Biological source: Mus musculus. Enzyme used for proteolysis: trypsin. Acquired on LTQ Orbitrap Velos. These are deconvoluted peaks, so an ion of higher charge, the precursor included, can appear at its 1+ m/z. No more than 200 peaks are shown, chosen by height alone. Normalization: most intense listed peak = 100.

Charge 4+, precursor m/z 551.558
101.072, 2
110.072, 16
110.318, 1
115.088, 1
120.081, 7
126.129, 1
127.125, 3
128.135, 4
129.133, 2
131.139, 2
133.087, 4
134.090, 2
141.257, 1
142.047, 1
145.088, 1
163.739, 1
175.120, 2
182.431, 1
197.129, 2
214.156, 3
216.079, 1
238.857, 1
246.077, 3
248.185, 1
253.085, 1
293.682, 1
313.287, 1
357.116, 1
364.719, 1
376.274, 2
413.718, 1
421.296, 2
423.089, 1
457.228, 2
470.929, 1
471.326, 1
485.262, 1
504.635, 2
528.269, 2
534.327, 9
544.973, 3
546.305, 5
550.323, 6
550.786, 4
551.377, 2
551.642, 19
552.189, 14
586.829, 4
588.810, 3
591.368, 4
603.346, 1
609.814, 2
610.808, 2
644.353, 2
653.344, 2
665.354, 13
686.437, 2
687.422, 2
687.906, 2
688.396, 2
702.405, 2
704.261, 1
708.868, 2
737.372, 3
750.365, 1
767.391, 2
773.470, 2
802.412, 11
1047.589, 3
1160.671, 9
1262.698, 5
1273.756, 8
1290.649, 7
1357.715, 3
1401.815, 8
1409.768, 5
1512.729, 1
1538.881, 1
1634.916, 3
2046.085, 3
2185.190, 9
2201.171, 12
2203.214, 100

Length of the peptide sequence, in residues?
Residue count: 15.

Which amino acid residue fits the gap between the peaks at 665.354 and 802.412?
The match is histidine (H): gap 137.058, residue mass 137.059.

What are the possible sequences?
(+229.16)-RAEFLGSGLLQHDC(+71.04)K(+229.16)
Confidence: 0.99

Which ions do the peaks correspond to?
665.354 y3, 802.412 y4, 1357.715 y10, 293.682 b3++, 1047.589 b8, 1160.671 b9, 1273.756 b10, 1401.815 b11, 1538.881 b12, 457.228 y5-NH3++, 2203.214 precursor, 101.072 imm. Q, 110.072 imm. H, 120.081 imm. F, 126.129 reporter ion, 127.125 reporter ion, 128.135 reporter ion, 129.133 reporter ion, 131.139 reporter ion

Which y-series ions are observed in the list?
y3, y4 and y10.

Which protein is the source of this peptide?
Long-chain-fatty-acid--CoA ligase 6 (Acsl6, Q91WC3), residues 129 to 143.

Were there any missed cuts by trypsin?
Number missed: 1, directly after R1.